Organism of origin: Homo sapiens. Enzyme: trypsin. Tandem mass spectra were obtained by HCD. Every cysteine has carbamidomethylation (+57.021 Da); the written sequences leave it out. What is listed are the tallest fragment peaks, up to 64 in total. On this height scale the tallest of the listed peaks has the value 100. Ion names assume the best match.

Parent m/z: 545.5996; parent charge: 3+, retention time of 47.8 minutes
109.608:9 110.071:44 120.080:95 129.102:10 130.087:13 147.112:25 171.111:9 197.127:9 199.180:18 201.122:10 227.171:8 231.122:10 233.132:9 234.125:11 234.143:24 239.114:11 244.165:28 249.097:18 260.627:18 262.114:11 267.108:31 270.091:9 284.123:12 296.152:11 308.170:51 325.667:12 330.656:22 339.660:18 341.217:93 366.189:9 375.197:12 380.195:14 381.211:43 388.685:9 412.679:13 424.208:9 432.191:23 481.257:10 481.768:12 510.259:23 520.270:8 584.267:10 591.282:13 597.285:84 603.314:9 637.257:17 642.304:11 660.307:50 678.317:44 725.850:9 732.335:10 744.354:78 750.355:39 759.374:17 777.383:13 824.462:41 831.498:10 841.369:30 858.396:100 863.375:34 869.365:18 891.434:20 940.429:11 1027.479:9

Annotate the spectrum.
147.11  y1 +K
234.14  y2 +S
381.21  y3 +F
510.26  y4 +E
597.29  y5 +S
744.35  y6 +F
858.40  y7 +N
171.11  b1 +(ac)-K
308.17  b2 +H
260.63  b4 2+ +PD
591.28  b5 +A
296.15  b5 2+
678.32  b6 +S
339.66  b6 2+
777.38  b7 +V
891.43  b8 +N
129.10  y1-H2O
130.09  y1-NH3
841.37  y7-NH3
940.43  y8-NH3
1027.48  y9-NH3
660.31  b6-H2O
330.66  b6-H2O 2+
759.37  b7-H2O
380.20  b7-H2O 2+
284.12  internal PDA
584.27  internal PDASVN
110.07  imm(H)
120.08  imm(F)

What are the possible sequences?
(ac)-KHPDASVNFSEFSK
How sure: almost certain, 99%
Competing matches: none

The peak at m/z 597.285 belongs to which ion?
The peak at m/z 597.285 belongs to y5, i.e. the last 5 residues (SEFSK), charge 1+.

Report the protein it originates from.
High mobility group protein B1 (HMGB1, P09429), residues 30 to 43.

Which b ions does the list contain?
b1, b2, b4, b5, b6, b7 and b8.

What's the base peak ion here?
The ion y7 accounts for m/z 858.396: the last 7 residues (NFSEFSK), charge 1+.